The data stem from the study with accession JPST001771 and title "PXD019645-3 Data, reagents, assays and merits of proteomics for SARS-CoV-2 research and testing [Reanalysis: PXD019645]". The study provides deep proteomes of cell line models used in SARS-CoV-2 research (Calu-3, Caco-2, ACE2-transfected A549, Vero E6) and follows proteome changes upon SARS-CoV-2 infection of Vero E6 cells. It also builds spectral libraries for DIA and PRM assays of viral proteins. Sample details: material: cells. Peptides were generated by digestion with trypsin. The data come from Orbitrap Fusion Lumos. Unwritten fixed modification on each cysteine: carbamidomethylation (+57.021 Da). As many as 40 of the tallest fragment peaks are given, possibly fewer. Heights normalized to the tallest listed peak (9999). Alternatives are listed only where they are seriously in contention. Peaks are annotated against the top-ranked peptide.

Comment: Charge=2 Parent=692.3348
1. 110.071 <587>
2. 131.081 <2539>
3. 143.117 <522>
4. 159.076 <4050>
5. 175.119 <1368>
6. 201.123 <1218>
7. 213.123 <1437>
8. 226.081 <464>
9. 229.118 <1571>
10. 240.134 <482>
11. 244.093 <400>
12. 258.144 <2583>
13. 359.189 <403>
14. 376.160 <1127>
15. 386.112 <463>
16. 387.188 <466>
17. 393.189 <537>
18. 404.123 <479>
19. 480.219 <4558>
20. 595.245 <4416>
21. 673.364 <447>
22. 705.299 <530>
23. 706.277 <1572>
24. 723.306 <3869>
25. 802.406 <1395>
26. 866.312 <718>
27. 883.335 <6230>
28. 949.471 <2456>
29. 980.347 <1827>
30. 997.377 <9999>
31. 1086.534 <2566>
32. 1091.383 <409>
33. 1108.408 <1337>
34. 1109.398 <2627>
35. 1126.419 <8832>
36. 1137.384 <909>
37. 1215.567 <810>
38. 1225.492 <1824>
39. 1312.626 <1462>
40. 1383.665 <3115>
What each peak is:
  175.12 y1
  673.36 y5
  802.41 y6
  949.47 y7
  1086.53 y8
  1215.57 y9
  1312.63 y10
  393.19 y6-17^2+
  1383.67 precursor
  110.07 immonium H
Call: APEHFEQEQLR
Chance of being right: 0.90
Mods: none
Formula: C60H90N18O20
Calculated monoisotopic mass: 1382.6579 Da
Precursor error: -2.0 ppm
Share of listed intensity explained: 18%
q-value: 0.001